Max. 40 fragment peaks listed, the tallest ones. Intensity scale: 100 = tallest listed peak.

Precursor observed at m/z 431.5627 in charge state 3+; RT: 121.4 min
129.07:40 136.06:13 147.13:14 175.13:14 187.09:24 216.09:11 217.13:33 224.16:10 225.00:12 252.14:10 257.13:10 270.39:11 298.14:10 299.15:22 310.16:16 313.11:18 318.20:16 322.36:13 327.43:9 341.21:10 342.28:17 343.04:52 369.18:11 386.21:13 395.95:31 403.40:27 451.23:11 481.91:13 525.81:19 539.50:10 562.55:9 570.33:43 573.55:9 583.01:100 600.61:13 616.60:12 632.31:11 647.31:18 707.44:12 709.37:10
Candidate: GASDLAAHFLYK (high)
Mods: none
Cleavages seen: 7 of 11
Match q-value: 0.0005
Measured neutral mass: 1291.666 Da
Order not fixed by the main ion series: G1-A2, L5-A7, F9-L10
Peak labels:
129.07 40 b2
136.06 13 imm(Y)
147.13 14 y1
175.13 14 n/a
187.09 24 n/a
216.09 11 b3
217.13 33 n/a
224.16 10 n/a
225.00 12 n/a
252.14 10 n/a
257.13 10 n/a
270.39 11 n/a
298.14 10 n/a
299.15 22 n/a
310.16 16 y2
313.11 18 b4-H2O
318.20 16 n/a
322.36 13 n/a
327.43 9 n/a
341.21 10 n/a
342.28 17 n/a
343.04 52 n/a
369.18 11 n/a
386.21 13 n/a
395.95 31 n/a
403.40 27 n/a
451.23 11 n/a
481.91 13 y8^2
525.81 19 n/a
539.50 10 y9^2
562.55 9 n/a
570.33 43 y4
573.55 9 n/a
583.01 100 y10^2
600.61 13 n/a
616.60 12 n/a
632.31 11 n/a
647.31 18 n/a
707.44 12 y5
709.37 10 n/a

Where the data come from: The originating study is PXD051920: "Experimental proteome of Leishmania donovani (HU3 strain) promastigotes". organism=Leishmania donovani. Proteolysis: trypsin. Tandem mass spectra were obtained on LTQ Orbitrap Velos. Fragments were measured at unit resolution, so match them within 0.5 m/z.